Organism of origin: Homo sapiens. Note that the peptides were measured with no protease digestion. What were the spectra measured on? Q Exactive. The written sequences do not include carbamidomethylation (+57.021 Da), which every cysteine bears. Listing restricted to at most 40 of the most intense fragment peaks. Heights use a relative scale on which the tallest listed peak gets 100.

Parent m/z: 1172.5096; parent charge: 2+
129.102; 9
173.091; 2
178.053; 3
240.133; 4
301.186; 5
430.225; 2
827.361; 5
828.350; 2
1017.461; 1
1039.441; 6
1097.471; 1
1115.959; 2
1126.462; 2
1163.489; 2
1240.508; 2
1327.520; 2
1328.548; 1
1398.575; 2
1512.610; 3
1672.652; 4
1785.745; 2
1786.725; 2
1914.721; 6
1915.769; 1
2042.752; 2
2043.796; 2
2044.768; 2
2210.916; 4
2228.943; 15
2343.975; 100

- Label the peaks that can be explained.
  2228.943 [b19]; 1039.441 [b8]; 301.186 [y3]; 827.361 [b6]; 1672.652 [b14]; 2210.916 [b19-H2O]; 1512.610 [b13]; 1240.508 [b10]; 1163.489 [p-H2O^2]; 430.225 [y4]; 1398.575 [b12]; 1327.520 [b11]; 2043.796 [b17]; 1126.462 [b9]; 173.091 [y2]; 1785.745 [b15]; 1017.461 [y9]

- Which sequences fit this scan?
  [Gln->pyro-Glu]-QWVRCNPDSNSANCLEEKGP, probability 0.99

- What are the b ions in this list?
  b6, b8, b9, b10, b11, b12, b13, b14, b15, b17 and b19.

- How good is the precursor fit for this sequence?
  Theoretical m/z = 1172.5077, thus error = +1.6 ppm.